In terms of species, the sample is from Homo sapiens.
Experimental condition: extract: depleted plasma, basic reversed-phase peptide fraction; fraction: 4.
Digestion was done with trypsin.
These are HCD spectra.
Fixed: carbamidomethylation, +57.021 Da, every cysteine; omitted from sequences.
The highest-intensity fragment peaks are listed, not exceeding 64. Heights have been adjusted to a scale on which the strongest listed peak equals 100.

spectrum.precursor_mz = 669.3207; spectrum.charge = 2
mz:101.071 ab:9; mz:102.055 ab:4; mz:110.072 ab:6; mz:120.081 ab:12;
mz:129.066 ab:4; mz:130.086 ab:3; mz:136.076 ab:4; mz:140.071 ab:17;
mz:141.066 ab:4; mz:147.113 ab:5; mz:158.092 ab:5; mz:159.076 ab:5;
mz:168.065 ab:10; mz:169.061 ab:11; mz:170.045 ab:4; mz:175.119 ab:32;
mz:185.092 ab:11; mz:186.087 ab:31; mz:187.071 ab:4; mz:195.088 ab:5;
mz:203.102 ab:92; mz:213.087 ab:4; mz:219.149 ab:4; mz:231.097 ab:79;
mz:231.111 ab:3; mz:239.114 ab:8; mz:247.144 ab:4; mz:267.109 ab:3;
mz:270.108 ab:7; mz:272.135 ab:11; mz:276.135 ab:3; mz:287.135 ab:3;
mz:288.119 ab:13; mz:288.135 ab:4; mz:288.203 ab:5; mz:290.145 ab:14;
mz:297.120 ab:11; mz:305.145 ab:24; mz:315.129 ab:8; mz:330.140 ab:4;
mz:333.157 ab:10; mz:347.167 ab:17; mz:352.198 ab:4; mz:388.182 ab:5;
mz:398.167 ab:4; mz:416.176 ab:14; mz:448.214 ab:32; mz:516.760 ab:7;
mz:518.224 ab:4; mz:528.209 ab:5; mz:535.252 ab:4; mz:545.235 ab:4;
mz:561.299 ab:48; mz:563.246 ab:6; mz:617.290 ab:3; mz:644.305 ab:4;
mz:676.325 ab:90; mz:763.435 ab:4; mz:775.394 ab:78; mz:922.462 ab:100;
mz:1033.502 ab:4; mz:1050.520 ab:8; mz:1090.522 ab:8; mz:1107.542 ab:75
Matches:
* TEGQFVDLTGN[+0.9840]R	high, 99%
PTMs: deamidation on N11
Chemical formula: C56H88N16O22
Cleavages seen: 10 of 11
Protein: Mannose-binding protein C (MBL2, P11226)
Protein positions: 191-202
Protein's organism: Homo sapiens
Measured neutral mass: 1336.627 Da
Order not fixed by the main ion series: T1-E2
Peaks accounted for:
y_8	922.462
a_2	203.102
y_6	676.325
b_2	231.097
y_7	775.394
y_10	1107.542
y_5	561.299
y_1	175.119
y_4	448.214
internal GQ	186.087
y_3	347.167
b_4	416.176
y_2	290.145
b_3	288.119
immonium F	120.081
internal EG-H2O	169.061
internal EGQ-H2O	297.120
y_2-H2O	272.135
internal GQF	333.157
immonium Q	101.071
y_9	1050.520
internal EGQ	315.129
y_10-NH3	1090.522
b_3-H2O	270.108
y_9-H2O²⁺	516.760
b_5	563.246
internal TG	159.076
y_1-NH3	158.092
a_4	388.182
b_4-H2O	398.167
b_2-H2O	213.087
internal EG	187.071
b_5-H2O	545.235
y_9-NH3	1033.502
immonium E	102.055
internal TG-H2O	141.066
internal FV-CO	219.149
y_3-NH3	330.140
a_5	535.252
internal FV	247.144
b_6-H2O	644.305
internal QF	276.135